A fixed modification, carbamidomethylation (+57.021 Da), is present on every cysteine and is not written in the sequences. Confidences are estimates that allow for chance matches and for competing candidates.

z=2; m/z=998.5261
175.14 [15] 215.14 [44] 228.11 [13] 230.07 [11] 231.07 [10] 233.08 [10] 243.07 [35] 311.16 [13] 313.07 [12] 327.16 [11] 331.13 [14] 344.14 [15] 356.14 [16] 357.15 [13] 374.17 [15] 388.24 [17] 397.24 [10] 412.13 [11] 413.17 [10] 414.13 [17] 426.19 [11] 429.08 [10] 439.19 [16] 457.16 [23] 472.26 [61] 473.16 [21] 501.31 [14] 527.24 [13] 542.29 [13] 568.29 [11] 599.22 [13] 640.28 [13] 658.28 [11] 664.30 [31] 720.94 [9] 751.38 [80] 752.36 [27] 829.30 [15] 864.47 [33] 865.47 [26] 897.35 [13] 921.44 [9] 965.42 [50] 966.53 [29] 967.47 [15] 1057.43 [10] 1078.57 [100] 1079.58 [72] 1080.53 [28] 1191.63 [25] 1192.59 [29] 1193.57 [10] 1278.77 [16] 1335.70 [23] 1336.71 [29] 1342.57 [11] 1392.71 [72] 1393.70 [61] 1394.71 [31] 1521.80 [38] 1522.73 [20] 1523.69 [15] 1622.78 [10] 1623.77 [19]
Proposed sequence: ELMTEGGSILTLSYLGGVR - confident
Mods: none; Chemical formula: C87H146N22O29S; Theoretical neutral mass: 1995.0347 Da; Precursor mass error: +1.5 ppm; From protein: Enoyl-[acyl-carrier-protein] reductase [NADH] (fabI, Q93DR0); Residues: 135-153; Residues the ladder does not order: E1-L2, G17-V18
What each peak is: y1 at 175.14 | a2 at 215.14 | b2 at 243.07 | y3-H2O at 313.07 | y3 at 331.13 | b3-H2O at 356.14 | b3 at 374.17 | y4 at 388.24 | b4-H2O at 457.16 | y5 at 501.31 | y12^2+ at 640.28 | y6 at 664.30 | y7 at 751.38 | y7 iso1 at 752.36 | y8 at 864.47 | y9 at 965.42 | y9 iso1 at 966.53 | y10 at 1078.57 | y10 iso1 at 1079.58 | y11 at 1191.63 | y12 at 1278.77 | y13 at 1335.70 | y14 at 1392.71 | y14 iso1 at 1393.70 | y15 at 1521.80 | y15 iso1 at 1522.73 | y16 at 1622.78

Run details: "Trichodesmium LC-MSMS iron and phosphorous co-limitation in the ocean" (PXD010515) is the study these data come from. Biological source: Trichodesmium erythraeum IMS101. Recorded for this sample: strain: IMS101. Protease: trypsin. Acquisition instrument: Orbitrap Fusion. MS2 resolution: low (0.5 m/z tolerance).